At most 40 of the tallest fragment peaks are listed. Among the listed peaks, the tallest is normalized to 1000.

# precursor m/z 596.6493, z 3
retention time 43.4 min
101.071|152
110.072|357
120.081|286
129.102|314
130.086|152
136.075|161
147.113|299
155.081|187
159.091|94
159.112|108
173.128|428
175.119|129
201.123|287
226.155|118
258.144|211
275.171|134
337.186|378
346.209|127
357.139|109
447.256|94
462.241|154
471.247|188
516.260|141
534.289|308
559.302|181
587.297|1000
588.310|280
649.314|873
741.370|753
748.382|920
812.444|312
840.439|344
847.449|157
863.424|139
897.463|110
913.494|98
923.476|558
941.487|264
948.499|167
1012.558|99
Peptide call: RVEMAPGVTVVN(+0.98)STAQK, probability 99%
PTMs: deamidation on N12
Elemental formula: C75H130N22O26S
Precursor mass error: +0.7 ppm
Matched intensity: 81%
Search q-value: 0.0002
Protein: Large ribosomal subunit protein uL6 (RpL9, P50882)
Position in protein: 123-139
Observed mass: 1786.926 Da
Stretches of unproven order: R1-M4, P6-G7
Identified fragments:
101.071|152 immonium Q
110.072|357 unknown
120.081|286 b2-NH3++
129.102|314 y1-H2O
130.086|152 y1-NH3
136.075|161 unknown
147.113|299 y1
155.081|187 internal PG
159.091|94 unknown
159.112|108 unknown
173.128|428 internal VT-CO
175.119|129 unknown
201.123|287 internal VT
226.155|118 unknown
258.144|211 y2-NH3
275.171|134 y2
337.186|378 unknown
346.209|127 y3
357.139|109 unknown
447.256|94 y4
462.241|154 b9-H2O++
471.247|188 b9++
516.260|141 b4
534.289|308 y5
559.302|181 a5
587.297|1000 b5
588.310|280 unknown
649.314|873 y6
741.370|753 b7
748.382|920 y7
812.444|312 a8
840.439|344 b8
847.449|157 y8
863.424|139 unknown
897.463|110 unknown
913.494|98 a9
923.476|558 b9-H2O
941.487|264 b9
948.499|167 y9
1012.558|99 unknown

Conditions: The sample was taken from Drosophila melanogaster. Protein digestion was performed with trypsin. Spectra from Q Exactive, fragmentation method HCD.